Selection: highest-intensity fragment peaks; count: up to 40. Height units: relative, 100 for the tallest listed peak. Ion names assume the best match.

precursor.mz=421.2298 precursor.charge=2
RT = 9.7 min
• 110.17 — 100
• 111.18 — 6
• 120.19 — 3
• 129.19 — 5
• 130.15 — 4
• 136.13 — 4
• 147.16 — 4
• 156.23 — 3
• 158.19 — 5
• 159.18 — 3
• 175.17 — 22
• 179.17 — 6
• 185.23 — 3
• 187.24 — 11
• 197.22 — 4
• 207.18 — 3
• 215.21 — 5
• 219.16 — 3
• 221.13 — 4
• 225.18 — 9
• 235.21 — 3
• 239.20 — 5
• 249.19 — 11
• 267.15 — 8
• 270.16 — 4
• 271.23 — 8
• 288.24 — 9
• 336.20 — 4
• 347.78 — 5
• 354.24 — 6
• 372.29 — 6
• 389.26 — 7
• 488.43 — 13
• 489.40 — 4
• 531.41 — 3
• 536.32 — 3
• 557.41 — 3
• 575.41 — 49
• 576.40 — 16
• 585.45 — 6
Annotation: 110.17 [H immonium]; 130.15 [b1]; 158.19 [y1-17]; 175.17 [y1]; 239.20 [a2]; 249.19 [b2-18]; 267.15 [b2]; 271.23 [y2-17]; 288.24 [y2]; 336.20 [b3-18]; 354.24 [b3]; 372.29 [y3-17]; 389.26 [y3]; 488.43 [y4]; 489.40 [y4 iso1]; 536.32 [b5-18]; 557.41 [y5-18]; 575.41 [y5]; 576.40 [y5 iso1]
Peptide: (+42.01)-SHSVTIR, 0.99
Molecular formula: C35H60N12O12 | Mass error: -0.4 ppm | Share of listed intensity explained: 75% | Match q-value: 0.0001 | From protein: Uncharacterized protein LOC726696 (726696, A0A7M7FZ72) | Organism: Apis mellifera | Residues whose order the peaks leave open: none

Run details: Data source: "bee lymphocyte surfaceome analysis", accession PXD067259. organism=Apis mellifera. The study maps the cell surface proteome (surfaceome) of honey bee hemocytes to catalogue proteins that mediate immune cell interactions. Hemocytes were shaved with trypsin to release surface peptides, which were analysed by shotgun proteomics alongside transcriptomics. Sample details: material: hemocytes; extract: cell-surface tryptic shaving peptides. The digest was prepared with trypsin. For these measurements the instrument was Orbitrap Exploris 240 and fragmentation was done by HCD. The fragment scans are low resolution (about ±0.5 m/z).